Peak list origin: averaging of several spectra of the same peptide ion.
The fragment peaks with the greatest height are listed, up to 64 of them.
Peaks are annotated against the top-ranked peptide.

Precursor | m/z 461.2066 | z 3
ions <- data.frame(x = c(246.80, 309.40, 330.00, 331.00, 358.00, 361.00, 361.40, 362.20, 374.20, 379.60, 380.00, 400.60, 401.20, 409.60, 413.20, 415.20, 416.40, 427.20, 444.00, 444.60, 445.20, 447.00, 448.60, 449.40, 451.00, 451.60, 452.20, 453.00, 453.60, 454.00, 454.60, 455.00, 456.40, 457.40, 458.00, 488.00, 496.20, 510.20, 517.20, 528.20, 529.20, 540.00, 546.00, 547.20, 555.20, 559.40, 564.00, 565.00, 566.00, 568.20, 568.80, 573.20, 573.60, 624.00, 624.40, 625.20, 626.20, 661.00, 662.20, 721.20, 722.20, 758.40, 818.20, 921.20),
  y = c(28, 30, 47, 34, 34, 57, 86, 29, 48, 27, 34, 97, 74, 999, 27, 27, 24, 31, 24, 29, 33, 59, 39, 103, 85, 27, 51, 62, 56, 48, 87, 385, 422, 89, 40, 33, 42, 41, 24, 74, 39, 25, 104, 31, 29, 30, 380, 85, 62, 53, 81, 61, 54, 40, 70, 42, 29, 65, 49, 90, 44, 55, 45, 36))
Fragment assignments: y3 (374.20); y6 (721.20); y6++ (361.40); y7 (818.20); y7++ (409.60); b2 (246.80); b5 (564.00); b6 (661.00); b8 (921.20); b10++ (568.80); y7-H2O++ (400.60); b5-H2O (546.00); parent-H2O+++ (455.00); b5 iso1 (565.00); y6 iso1 (722.20)
Candidate peptides: {"MDSTEPPYSQAR": "99%"}
Taxon: Danio rerio | Residues the ladder does not order: M1-D2, S3-E5, P7-Y8, A11-R12

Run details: This sample is of Danio rerio origin. Ions fragmented via CID. Fragment m/z values are accurate only to about 0.5.